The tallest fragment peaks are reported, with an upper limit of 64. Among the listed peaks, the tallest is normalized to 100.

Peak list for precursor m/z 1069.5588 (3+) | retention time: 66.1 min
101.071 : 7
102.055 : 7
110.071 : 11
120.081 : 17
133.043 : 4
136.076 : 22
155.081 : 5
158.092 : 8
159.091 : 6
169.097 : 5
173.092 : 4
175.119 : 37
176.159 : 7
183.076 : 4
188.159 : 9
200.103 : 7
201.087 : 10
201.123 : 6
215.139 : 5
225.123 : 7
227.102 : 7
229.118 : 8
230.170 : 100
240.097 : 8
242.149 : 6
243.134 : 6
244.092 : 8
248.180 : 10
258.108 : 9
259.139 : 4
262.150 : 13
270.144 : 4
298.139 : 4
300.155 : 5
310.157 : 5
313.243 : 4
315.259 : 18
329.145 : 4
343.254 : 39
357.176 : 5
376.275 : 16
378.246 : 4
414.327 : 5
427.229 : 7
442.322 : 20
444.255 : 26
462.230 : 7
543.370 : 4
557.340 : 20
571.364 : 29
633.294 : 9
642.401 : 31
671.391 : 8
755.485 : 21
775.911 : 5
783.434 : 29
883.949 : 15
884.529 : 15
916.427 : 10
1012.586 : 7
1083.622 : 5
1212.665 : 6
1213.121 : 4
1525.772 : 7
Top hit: (tmt)-LVEAIEQAELDSEC(cam)YSK(tmt)PELPATR
Chance of being right: 0.99
PTMs: a TMT 6/10/11-plex tag on the N-terminus, carbamidomethylation on C14 and a TMT 6/10/11-plex tag on K17
Cleavages seen: 15 of 23
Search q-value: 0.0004
Protein: Phosphatidylinositol 3-kinase regulatory subunit beta (Pik3r2, O08908)
Residues: 131-154
Protein's organism: Mus musculus
Measured neutral mass: 3205.655 Da
Order not fixed by the main ion series: L10-D11, S12-E13, C14-K17, P18-E19, P21-T23
Fragment matches:
175.119 → y1
444.255 → y4
557.340 → y5
783.434 → y7
775.911 → y11^2+
883.949 → y13^2+
343.254 → b1
442.322 → b2
571.364 → b3
642.401 → b4
755.485 → b5
884.529 → b6
1012.586 → b7
1083.622 → b8
1212.665 → b9
158.092 → y1-NH3
259.139 → y2-NH3
427.229 → y4-NH3
315.259 → a1
414.327 → a2
543.370 → a3
155.081 → internal-AT-H2O
169.097 → internal-PA
173.092 → internal-AT
183.076 → internal-EA-H2O
200.103 → internal-QA
201.087 → internal-EA
201.123 → internal-VE-CO
215.139 → internal-IE-CO
225.123 → internal-IE-H2O
227.102 → internal-PE
229.118 → internal-VE
240.097 → internal-EQ-H2O
243.134 → internal-IE
258.108 → internal-EQ
270.144 → internal-PAT
300.155 → internal-VEA
329.145 → internal-EQA
671.391 → internal-SK(tmt)PE
101.071 → imm(Q)
102.055 → imm(E)
133.043 → imm(C(cam))
136.076 → imm(Y)
230.170 → tag ion

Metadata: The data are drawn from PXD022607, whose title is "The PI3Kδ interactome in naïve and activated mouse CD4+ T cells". This one is from Mus musculus. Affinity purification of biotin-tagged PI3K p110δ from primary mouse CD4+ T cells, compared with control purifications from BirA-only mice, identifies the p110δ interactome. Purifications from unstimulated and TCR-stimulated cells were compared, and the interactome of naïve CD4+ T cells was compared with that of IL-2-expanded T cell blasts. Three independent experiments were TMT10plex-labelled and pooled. The sample: material: CD4+ T cell blasts; extract: streptavidin affinity purification; mixed: p110δ-AviTag vs control pull-down, unstimulated vs TCR-stimulated. The protease used was trypsin. Measured on Q Exactive Plus (HCD).